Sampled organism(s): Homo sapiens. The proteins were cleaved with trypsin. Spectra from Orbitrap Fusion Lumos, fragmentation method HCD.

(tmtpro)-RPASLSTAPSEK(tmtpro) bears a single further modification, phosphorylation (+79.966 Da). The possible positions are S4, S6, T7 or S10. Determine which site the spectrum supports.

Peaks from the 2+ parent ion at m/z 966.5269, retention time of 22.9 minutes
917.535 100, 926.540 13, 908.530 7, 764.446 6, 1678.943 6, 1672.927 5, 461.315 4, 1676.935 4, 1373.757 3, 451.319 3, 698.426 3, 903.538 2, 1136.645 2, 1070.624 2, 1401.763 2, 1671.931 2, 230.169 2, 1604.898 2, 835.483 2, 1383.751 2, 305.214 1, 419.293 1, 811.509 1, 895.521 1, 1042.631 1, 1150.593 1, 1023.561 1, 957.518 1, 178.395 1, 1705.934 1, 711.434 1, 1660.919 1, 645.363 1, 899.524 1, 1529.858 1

The modification resides on S4; written in full, (tmtpro)-RPAS(ph)LSTAPSEK(tmtpro). For y7 at 1023.561 and y8 at 1136.645, S4 gives a match and placement on S6 gives none. The site that agrees with y7 at 1023.561 and y8 at 1136.645 is S4 and not T7. S4 fits y4 at 764.446, y5 at 835.483 and y8 at 1136.645; the alternative, S10, fails to.

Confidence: firm
Ion assignments:
305.214	whole tag
451.319	y1
461.315	b1
698.426	b4-H3PO4
764.446	y4
811.509	b5-H3PO4
835.483	y5
917.535	parent-H3PO4^2
957.518	parent-H2O^2
1023.561	y7
1070.624	b8-H3PO4
1136.645	y8
1150.593	b8-H2O
1373.757	y11-H3PO4
1383.751	b11-H3PO4